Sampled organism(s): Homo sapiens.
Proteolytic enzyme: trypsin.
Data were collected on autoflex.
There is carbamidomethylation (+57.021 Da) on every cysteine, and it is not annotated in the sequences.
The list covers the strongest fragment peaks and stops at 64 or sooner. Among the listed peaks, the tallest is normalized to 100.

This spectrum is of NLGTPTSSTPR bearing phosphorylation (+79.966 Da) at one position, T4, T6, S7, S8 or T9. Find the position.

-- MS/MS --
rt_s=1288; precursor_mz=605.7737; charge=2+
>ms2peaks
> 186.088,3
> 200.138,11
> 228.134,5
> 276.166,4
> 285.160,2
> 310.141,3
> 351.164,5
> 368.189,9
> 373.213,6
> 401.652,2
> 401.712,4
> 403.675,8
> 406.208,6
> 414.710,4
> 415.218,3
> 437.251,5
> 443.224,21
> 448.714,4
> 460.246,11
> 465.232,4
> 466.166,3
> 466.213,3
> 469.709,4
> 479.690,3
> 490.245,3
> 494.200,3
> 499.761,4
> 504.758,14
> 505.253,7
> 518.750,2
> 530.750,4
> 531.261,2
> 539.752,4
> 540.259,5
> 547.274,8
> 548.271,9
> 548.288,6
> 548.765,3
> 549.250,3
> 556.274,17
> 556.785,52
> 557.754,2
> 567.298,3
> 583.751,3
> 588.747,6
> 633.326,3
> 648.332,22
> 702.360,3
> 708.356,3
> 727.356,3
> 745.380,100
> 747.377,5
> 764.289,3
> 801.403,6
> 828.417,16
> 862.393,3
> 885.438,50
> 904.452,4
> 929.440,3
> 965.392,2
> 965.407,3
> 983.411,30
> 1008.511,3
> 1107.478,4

When tested against b4 at 466.166, y6 at 648.332 and y7 at 745.380, the placement at T4 holds and the placement at T6 does not. Take y5 at 547.274, y6 at 648.332 and y7 at 745.380: this evidence fits T4 and not S7. On the basis of y4 at 460.246, y6 at 648.332 and y7 at 745.380, the site that fits is T4, not S8. Modification site T4, peptide NLGT[+79.9663]PTSSTPR.

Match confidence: 0.99
Labelled peaks: 745.380 [y7], 556.785 [parent-H3PO4^2], 885.438 [y9-H3PO4], 983.411 [y9], 648.332 [y6], 443.224 [y4-NH3], 828.417 [y8-H3PO4], 460.246 [y4], 200.138 [a2], 368.189 [b4-H3PO4], 547.274 [y5], 373.213 [y3], 228.134 [b2], 540.259 [y10-H2O^2 13C], 499.761 [y10-H3PO4^2], 539.752 [y10-H2O^2], 414.710 [y8-H3PO4^2], 727.356 [y7-H2O], 548.765 [y10^2], 965.407 [y9-H2O], 466.166 [b4], 285.160 [b3]